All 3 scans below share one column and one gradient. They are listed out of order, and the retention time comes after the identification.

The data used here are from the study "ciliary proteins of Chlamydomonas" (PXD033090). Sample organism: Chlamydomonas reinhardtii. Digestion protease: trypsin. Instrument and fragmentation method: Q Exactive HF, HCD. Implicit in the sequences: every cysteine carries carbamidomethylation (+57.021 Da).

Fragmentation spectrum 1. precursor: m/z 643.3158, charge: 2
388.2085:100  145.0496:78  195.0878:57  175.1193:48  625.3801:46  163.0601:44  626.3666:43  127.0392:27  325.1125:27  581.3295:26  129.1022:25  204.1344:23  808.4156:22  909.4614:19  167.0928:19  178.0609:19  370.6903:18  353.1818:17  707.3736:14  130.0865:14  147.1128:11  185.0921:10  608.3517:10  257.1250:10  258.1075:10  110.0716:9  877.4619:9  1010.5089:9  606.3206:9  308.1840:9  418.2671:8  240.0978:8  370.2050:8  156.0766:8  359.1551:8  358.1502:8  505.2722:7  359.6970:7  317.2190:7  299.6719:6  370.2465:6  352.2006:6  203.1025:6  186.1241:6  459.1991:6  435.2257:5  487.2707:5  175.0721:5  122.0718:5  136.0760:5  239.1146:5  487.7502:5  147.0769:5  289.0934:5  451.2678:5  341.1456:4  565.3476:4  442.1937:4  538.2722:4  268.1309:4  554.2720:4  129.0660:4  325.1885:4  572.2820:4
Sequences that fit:
1. SSTTTTTTTTAGR (confidence 0.99)
Labelled peaks: 175.1193 -> y1 | 808.4156 -> y8 | 909.4614 -> y9 | 707.3736 -> y7 | 258.1075 -> b3-H2O | 1010.5089 -> y10 | 606.3206 -> y6 | 359.1551 -> b4-H2O | 505.2722 -> y5 | 175.0721 -> b2 | 147.0769 -> a2
Retention time: 5.2 min

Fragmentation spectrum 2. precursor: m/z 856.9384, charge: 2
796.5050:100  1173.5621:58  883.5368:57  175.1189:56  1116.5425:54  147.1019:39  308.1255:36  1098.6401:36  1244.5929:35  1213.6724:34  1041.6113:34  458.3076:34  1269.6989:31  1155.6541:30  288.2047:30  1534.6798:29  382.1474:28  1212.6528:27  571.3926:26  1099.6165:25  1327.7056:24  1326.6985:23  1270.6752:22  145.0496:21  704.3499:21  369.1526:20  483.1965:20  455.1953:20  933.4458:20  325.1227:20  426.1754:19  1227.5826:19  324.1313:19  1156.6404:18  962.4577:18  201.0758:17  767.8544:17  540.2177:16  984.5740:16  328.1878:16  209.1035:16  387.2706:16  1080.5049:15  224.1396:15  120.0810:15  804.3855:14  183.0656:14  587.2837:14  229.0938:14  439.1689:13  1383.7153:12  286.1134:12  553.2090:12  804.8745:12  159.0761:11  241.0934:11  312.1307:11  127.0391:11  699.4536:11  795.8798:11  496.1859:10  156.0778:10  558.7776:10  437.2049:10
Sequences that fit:
1. TGGGGGGGGGGGTSPGALAVLR (confidence 0.99)
Labelled peaks: 796.5050 -> y8 | 883.5368 -> y9 | 175.1189 -> y1 | 1098.6401 -> y12 | 1041.6113 -> y11 | 458.3076 -> y4 | 1269.6989 -> y15 | 1155.6541 -> y13 | 288.2047 -> y2 | 1212.6528 -> y14 | 571.3926 -> y5 | 1327.7056 -> y16 13C | 1326.6985 -> y16 | 369.1526 -> b6-H2O | 483.1965 -> b8-H2O | 426.1754 -> b7-H2O | 540.2177 -> b9-H2O | 984.5740 -> y10 | 387.2706 -> y3 | 229.0938 -> GGGG internal | 1383.7153 -> y17 | 159.0761 -> b2 | 312.1307 -> b5-H2O | 699.4536 -> y7
Retention time: 68.2 min

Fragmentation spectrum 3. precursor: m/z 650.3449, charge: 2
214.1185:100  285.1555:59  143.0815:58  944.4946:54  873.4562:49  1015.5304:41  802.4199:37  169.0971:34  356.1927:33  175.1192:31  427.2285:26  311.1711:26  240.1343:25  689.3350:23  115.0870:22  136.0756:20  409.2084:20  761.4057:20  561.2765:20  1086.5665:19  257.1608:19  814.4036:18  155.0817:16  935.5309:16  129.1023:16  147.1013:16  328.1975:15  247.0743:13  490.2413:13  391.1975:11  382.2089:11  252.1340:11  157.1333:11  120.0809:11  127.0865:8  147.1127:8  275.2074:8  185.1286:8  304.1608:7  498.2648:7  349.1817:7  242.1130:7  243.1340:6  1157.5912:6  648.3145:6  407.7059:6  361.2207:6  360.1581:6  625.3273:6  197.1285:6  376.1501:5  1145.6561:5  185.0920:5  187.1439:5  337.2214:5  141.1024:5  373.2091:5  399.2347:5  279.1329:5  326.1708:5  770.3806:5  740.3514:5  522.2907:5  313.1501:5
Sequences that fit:
1. AAAAAAALQAWER (confidence 0.99)
Labelled peaks: 214.1185 -> b3 | 285.1555 -> b4 | 143.0815 -> b2 | 944.4946 -> y8 | 873.4562 -> y7 | 1015.5304 -> y9 | 802.4199 -> y6 | 356.1927 -> b5 | 175.1192 -> y1 | 427.2285 -> b6 | 689.3350 -> y5 | 115.0870 -> a2 | 561.2765 -> y4 | 1086.5665 -> y10 | 257.1608 -> a4 | 328.1975 -> a5 | 490.2413 -> y3 | 157.1333 -> AL-CO internal | 185.1286 -> AL internal | 304.1608 -> y2 | 498.2648 -> b7 | 399.2347 -> a6
Retention time: 88.5 min